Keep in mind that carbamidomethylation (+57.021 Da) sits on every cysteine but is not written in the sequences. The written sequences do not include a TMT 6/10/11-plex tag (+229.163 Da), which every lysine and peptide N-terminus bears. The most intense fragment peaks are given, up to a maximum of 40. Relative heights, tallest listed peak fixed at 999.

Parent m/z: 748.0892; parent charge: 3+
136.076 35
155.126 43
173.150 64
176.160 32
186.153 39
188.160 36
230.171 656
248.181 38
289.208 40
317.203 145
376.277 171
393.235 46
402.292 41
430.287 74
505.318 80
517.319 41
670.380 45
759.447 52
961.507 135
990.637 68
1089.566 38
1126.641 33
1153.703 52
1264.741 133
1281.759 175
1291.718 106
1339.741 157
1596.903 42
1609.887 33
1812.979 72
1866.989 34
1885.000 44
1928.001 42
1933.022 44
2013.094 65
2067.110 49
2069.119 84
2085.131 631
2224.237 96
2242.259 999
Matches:
* SISELSDQYKQEK (confidence 99%)
Mass error: -0.2 ppm
Bonds covered: 11 of 12
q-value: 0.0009
Species: Homo sapiens
Neutral mass: 2241.246 Da
Residues whose order the peaks leave open: S6-D7
Peak labels: 376.277 -> y1; 505.318 -> y2; 990.637 -> y4; 1153.703 -> y5; 1281.759 -> y6; 1596.903 -> y9; 1812.979 -> y11; 317.203 -> b1; 430.287 -> b2; 517.319 -> b3; 759.447 -> b5; 961.507 -> b7; 1089.566 -> b8; 1609.887 -> b10; 1866.989 -> b12; 1264.741 -> y6-NH3; 289.208 -> a1; 402.292 -> a2; 2242.259 -> prec; 136.076 -> immonium Y; 230.171 -> intact tag

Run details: The sample was obtained from Homo sapiens. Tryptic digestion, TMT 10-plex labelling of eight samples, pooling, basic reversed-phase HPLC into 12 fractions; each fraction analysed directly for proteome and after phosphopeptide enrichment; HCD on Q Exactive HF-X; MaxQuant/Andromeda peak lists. Proteins were proteolysed with trypsin. Tandem mass spectra were obtained on Q Exactive HF-X. Fragment m/z values are singly charged equivalents where a charge could be assigned, and as recorded otherwise.